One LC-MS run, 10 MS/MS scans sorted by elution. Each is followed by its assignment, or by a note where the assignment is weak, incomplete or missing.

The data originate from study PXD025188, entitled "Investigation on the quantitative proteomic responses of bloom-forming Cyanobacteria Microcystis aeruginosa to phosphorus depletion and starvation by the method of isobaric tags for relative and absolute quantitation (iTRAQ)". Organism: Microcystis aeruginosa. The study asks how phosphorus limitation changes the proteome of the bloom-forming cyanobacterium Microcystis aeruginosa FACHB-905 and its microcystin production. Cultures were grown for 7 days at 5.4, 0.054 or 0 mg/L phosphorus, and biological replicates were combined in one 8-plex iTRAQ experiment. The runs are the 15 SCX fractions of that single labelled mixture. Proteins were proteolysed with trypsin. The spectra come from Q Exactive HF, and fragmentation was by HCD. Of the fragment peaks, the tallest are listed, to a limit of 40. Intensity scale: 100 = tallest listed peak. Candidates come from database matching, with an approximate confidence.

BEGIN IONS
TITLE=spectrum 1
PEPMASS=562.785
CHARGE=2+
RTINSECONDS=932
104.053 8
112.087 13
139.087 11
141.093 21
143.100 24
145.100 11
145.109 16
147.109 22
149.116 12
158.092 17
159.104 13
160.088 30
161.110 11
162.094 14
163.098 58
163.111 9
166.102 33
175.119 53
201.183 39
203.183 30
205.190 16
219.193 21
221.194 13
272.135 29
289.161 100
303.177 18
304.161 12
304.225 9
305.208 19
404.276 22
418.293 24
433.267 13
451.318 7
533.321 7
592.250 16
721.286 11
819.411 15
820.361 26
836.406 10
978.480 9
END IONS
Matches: {"(itraq8)-VEGMDNR": "30%"}
Identified fragments: y1 +R (175.119) | y2 +N (289.161) | y5 +GMD (592.250) | y6 +E (721.286) | b1 +(itraq8)-V (404.276) | b2 +E (533.321) | b5 +GMD (836.406) | y1-NH3 (158.092) | y2-NH3 (272.135) | M immonium (104.053) | R-NH3 immonium (112.087)

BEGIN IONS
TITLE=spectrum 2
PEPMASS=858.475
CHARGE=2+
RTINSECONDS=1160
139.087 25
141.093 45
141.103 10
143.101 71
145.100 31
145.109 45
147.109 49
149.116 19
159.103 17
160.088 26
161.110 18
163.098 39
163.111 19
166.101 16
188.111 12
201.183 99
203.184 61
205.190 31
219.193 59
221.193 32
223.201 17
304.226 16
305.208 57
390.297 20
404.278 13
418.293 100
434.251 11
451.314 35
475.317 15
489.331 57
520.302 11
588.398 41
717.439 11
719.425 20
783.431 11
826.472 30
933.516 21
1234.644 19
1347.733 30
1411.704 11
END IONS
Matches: {"(itraq8)-IAVETDGQM(ox)K(itraq8)": "85%"}
Calculated mass: 1714.9385 Da
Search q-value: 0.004
Protein match: NADH-dependent glutamate synthase large subunit (gltB, B0JQB9)
Organism: Microcystis aeruginosa
Identified fragments: y1 +K(itraq8) (451.314) | y4 +GQM(ox) (783.431) | b1 +(itraq8)-I (418.293) | b2 +A (489.331) | b3 +V (588.398) | b4 +E (717.439) | b6 +TD (933.516) | y4-CH4SO (719.425) | y9-CH4SO (1234.644) | a1 (390.297) | parent-CH4SO^2 (826.472) | whole tag (305.208)

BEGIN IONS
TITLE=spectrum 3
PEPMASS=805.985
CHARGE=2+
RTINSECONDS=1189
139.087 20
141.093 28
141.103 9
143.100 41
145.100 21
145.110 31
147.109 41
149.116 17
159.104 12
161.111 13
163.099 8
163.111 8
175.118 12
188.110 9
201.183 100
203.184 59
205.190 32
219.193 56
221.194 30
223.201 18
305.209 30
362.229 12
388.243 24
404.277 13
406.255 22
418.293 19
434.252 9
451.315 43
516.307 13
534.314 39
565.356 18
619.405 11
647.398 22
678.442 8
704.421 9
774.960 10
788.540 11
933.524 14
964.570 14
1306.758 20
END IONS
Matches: {"(itraq8)-TQIGTQINK(itraq8)": "95%"}
Calculated mass: 1609.9613 Da
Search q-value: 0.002
Protein match: Uncharacterized protein (MAE_26730, B0JIJ7)
Organism: Microcystis aeruginosa
Identified fragments: y1 +K(itraq8) (451.315) | y2 +N (565.356) | y3 +I (678.442) | y6 +GTQ (964.570) | b1 +(itraq8)-T (406.255) | b2 +Q (534.314) | b3 +I (647.398) | b4 +G (704.421) | b6 +TQ (933.524) | b2-H2O (516.307) | a3 (619.405) | whole tag (305.209)

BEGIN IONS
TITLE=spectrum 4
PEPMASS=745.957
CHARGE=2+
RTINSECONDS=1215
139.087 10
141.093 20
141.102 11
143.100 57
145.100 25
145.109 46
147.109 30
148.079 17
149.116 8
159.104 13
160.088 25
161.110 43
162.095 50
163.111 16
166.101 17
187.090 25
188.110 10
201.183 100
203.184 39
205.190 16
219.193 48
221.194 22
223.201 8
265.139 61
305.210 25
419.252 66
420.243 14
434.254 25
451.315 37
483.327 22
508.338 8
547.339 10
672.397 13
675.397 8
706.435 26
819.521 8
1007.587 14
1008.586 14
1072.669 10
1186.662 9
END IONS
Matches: {"(itraq8)-NPGVLPTGK(itraq8)": "80%"}
Identified fragments: y1 +K(itraq8) (451.315) | y2 +G (508.338) | y4 +PT (706.435) | y5 +L (819.521) | y8 +PGV (1072.669) | b1 +(itraq8)-N (419.252) | b4 +PGV (672.397) | whole tag (305.210)

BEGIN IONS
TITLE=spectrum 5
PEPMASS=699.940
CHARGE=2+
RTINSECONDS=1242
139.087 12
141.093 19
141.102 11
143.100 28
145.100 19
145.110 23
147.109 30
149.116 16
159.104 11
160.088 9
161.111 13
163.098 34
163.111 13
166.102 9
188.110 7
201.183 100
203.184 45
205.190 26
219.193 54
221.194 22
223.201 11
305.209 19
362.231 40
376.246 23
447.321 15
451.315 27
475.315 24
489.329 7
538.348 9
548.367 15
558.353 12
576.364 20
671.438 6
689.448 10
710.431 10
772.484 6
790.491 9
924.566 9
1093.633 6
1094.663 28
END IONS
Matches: {"(itraq8)-GITITASK(itraq8)": "95%"}
Calculated mass: 1397.8703 Da
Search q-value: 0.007
Protein match: Transketolase, central region (MAE_41400, B0JR93)
Organism: Microcystis aeruginosa
Identified fragments: y1 +K(itraq8) (451.315) | y2 +S (538.348) | y4 +TA (710.431) | y6 +TI (924.566) | b1 +(itraq8)-G (362.231) | b2 +I (475.315) | b3 +T (576.364) | b4 +I (689.448) | b5 +T (790.491) | b3-H2O (558.353) | b4-H2O (671.438) | b5-H2O (772.484) | a2 (447.321) | a3 (548.367) | whole tag (305.209)

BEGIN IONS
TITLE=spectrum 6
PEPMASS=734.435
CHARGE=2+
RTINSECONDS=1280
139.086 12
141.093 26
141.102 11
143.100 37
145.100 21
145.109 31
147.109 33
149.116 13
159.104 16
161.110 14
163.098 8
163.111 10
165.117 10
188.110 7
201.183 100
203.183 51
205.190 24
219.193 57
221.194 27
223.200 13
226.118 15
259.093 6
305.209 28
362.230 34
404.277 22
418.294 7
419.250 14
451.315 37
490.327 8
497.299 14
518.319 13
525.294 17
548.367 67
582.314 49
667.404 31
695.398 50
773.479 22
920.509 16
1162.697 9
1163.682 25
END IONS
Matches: {"(itraq8)-GYGLPQPK(itraq8)": "85%"}
Calculated mass: 1466.8707 Da
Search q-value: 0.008
Protein match: Uncharacterized AAA domain-containing protein ycf46 (MAE_26800, B0JIK4)
Organism: Microcystis aeruginosa
Identified fragments: y1 +K(itraq8) (451.315) | y2 +P (548.367) | y4 +PQ (773.479) | b1 +(itraq8)-G (362.230) | b2 +Y (525.294) | b3 +G (582.314) | b4 +L (695.398) | b6 +PQ (920.509) | a2 (497.299) | a4 (667.404) | whole tag (305.209)

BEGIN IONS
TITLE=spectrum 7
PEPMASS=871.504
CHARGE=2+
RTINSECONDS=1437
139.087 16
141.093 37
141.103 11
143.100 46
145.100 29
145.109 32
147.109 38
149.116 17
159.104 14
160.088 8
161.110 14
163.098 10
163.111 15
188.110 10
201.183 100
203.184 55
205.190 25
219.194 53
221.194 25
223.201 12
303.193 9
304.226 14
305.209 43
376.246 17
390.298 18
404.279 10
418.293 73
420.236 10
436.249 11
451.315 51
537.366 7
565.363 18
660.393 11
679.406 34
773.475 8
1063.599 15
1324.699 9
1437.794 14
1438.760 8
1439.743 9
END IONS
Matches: {"(itraq8)-IFNPASQTQK(itraq8)": "50%"}
Identified fragments: y1 +K(itraq8) (451.315) | y7 (1063.599) | y9 +FN (1324.699) | b1 +(itraq8)-I (418.293) | b2 +F (565.363) | b3 +N (679.406) | a1 (390.298) | a2 (537.366) | whole tag (305.209)

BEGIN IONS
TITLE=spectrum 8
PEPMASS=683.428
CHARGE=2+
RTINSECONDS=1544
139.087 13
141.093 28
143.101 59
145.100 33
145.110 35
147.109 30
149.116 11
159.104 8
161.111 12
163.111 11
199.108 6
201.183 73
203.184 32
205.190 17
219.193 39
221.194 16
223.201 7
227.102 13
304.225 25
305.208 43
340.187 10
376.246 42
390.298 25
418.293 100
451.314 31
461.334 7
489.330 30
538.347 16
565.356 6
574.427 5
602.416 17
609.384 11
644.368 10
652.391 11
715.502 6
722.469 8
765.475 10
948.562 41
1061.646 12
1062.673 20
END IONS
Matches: {"(itraq8)-LPELASK(itraq8)": "85%"}
Calculated mass: 1364.8489 Da
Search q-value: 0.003
Protein match: Glycogen phosphorylase (MAE_04570, B0JNB5)
Organism: Microcystis aeruginosa
Identified fragments: y1 +K(itraq8) (451.314) | y2 +S (538.347) | y3 +A (609.384) | y4 +L (722.469) | y6 +PE (948.562) | b1 +(itraq8)-L (418.293) | a1 (390.298) | internal PEL (340.187)

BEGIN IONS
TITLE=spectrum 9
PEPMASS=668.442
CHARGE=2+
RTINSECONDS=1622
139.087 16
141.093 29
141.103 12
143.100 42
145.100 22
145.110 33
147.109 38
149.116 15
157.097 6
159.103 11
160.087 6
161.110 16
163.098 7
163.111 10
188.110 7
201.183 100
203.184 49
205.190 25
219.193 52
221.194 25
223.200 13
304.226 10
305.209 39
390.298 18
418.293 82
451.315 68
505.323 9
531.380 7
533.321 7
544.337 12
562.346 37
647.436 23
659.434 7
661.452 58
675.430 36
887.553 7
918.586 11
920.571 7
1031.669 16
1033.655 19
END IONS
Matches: unassigned

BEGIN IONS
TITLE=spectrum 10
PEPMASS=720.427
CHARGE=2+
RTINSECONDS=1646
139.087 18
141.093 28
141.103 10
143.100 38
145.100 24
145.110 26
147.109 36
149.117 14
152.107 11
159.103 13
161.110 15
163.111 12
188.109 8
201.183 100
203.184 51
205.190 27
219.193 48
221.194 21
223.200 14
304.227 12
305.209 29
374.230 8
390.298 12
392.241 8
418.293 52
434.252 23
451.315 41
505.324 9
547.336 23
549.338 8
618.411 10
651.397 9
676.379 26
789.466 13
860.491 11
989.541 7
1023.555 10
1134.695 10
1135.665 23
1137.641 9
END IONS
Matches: {"(itraq8)-IEELAEK(itraq8)": "85%"}
Calculated mass: 1438.8493 Da
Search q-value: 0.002
Protein match: Citrate synthase (MAE_05230, B0JP34)
Organism: Microcystis aeruginosa
Identified fragments: y1 +K(itraq8) (451.315) | y3 +AE (651.397) | b1 +(itraq8)-I (418.293) | b2 +E (547.336) | b3 +E (676.379) | b4 +L (789.466) | b5 +A (860.491) | b6 +E (989.541) | y4-NH3^2 (374.230) | a1 (390.298) | whole tag (305.209)